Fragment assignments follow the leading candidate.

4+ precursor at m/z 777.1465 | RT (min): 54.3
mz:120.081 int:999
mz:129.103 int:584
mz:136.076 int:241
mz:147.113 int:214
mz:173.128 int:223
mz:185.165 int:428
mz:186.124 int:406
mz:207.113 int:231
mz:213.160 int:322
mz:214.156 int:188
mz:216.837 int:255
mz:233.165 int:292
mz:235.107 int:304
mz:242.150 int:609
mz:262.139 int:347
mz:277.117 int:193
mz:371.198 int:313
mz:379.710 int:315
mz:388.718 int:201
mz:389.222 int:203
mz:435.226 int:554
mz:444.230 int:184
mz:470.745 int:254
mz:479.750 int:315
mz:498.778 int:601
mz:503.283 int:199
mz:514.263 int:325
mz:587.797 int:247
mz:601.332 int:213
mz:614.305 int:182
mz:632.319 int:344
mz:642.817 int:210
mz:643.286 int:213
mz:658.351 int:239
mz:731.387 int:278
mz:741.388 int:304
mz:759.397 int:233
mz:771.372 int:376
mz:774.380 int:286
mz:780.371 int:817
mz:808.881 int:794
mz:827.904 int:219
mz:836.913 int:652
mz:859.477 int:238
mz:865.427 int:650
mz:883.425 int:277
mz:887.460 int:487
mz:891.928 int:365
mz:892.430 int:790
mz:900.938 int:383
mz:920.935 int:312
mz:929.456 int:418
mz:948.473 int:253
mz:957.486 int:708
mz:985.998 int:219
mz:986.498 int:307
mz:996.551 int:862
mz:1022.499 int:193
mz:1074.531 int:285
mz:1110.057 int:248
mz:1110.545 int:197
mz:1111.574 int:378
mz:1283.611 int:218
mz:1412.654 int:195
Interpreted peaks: 147.113 y1 +K | 262.139 y2 +D | 503.283 y4 +QL | 632.319 y5 +E | 731.387 y6 +V | 859.477 y7 +K | 996.551 y8 +H | 498.778 y8(2+) | 1111.574 y9 +D | 371.198 y9(3+) | 1283.611 y11 +GD | 1412.654 y12 +E | 780.371 y13(2+) +F | 836.913 y14(2+) +L | 900.938 y15(2+) +Q | 957.486 y16(2+) +L | 1074.531 y18(2+) +SF | 1110.057 y19(2+) +A | 601.332 b6 | 658.351 b7 +G | 759.397 b8 +T | 887.460 b9 +Q | 444.230 b9(2+) | 479.750 b10(2+) +A | 129.103 y1-H2O | 614.305 y5-H2O | 771.372 y13-H2O(2+) | 827.904 y14-H2O(2+) | 891.928 y15-H2O(2+) | 892.430 y15-NH3(2+) | 948.473 y16-H2O(2+) | 1022.499 y17-NH3(2+) | 741.388 b8-H2O | 435.226 b9-H2O(2+) | 470.745 b10-H2O(2+) | 514.263 b11-H2O(2+) | 587.797 b12-H2O(2+) | 186.124 a2 | 207.113 internal SF-CO | 214.156 internal LQ-CO | 235.107 internal SF | 242.150 internal LQ | 277.117 internal FE | 120.081 imm F
Rank 1: [+57.0215]-GVKGTTGTQASFLQLFEGDDHKVEQLDK
Match probability: 50%
Next best: GVK[+57.0215]GTTGTQASFLQLFEGDDHKVEQLDK [20%]; other [30%]
Neutral mass: 3104.557 Da

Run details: The sample derives from Homo sapiens. The sample was digested using trypsin. MS2 spectra: HCD, acquired on Q Exactive.